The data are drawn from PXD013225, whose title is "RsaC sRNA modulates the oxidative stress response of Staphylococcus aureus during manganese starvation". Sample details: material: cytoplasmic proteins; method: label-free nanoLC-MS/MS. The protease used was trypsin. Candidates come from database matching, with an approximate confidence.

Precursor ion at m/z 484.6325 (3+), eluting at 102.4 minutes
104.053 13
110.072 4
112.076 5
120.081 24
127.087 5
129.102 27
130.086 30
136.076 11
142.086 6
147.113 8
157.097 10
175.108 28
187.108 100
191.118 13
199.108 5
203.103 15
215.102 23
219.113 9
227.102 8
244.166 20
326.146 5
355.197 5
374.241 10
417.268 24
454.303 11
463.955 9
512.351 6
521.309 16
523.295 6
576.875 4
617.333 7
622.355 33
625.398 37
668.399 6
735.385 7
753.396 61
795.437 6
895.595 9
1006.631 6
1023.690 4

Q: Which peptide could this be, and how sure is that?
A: TTPEKSLLKPLPK (99%)

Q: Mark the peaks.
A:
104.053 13 unassigned
110.072 4 unassigned
112.076 5 unassigned
120.081 24 unassigned
127.087 5 unassigned
129.102 27 y1-H2O
130.086 30 y1-NH3
136.076 11 unassigned
142.086 6 unassigned
147.113 8 y1
157.097 10 unassigned
175.108 28 a2
187.108 100 unassigned
191.118 13 unassigned
199.108 5 unassigned
203.103 15 b2
215.102 23 unassigned
219.113 9 unassigned
227.102 8 unassigned
244.166 20 y2
326.146 5 unassigned
355.197 5 int PEK
374.241 10 unassigned
417.268 24 y11(3+)
454.303 11 y4
463.955 9 unassigned
512.351 6 y9(2+)
521.309 16 unassigned
523.295 6 unassigned
576.875 4 y10(2+)
617.333 7 unassigned
622.355 33 unassigned
625.398 37 y11(2+)
668.399 6 int PEKSLL
735.385 7 unassigned
753.396 61 unassigned
795.437 6 unassigned
895.595 9 y8
1006.631 6 unassigned
1023.690 4 y9
Probably co-isolated: DVMTFGGLK (2+, m/z 484.25): 215.102 is b2; 374.241 is y4; 521.309 is y5; 622.355 is y6; 753.396 is y7